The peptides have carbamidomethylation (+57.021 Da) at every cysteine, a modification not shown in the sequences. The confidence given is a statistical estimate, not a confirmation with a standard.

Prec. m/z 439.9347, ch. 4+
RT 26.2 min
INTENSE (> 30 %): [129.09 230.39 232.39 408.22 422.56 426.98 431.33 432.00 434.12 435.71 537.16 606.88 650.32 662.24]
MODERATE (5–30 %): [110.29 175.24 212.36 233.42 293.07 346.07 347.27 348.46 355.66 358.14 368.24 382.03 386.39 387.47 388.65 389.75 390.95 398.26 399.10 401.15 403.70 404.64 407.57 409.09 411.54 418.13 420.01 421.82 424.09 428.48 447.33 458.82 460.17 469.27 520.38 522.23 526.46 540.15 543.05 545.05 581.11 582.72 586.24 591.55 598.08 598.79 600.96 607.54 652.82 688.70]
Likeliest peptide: EHDSAEGSHTSGQSN[Deamidated]GR (prob. 0.90)
Mods: deamidation on N15 | Elemental formula: C66H101N25O32 | Monoisotopic mass: 1755.7044 Da | Matched intensity: 22% | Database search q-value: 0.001 | Source protein: Protein argonaute-2 (Ago2, Q8CJG0) | Protein's organism: Mus musculus | Precursor neutral mass: 1755.710 Da
Fragment ions: y(1)+ 175.24, y(2)+ 232.39, y(3)+ 347.27, b(3)+ 382.03, y(4)+ 434.12, precursor-H2O++++ 435.71, b(4)+ 469.27, b(10)++ 526.46, b(5)+ 540.15, y(11)++ 545.05, b(13)++ 662.24

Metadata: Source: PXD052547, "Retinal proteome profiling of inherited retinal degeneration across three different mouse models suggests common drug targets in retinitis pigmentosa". The sample was sourced from Mus musculus. Enzymatic digestion was performed using trypsin. Spectra from Orbitrap Fusion Lumos, fragmentation method HCD. Fragments were measured at unit resolution, so match them within 0.5 m/z.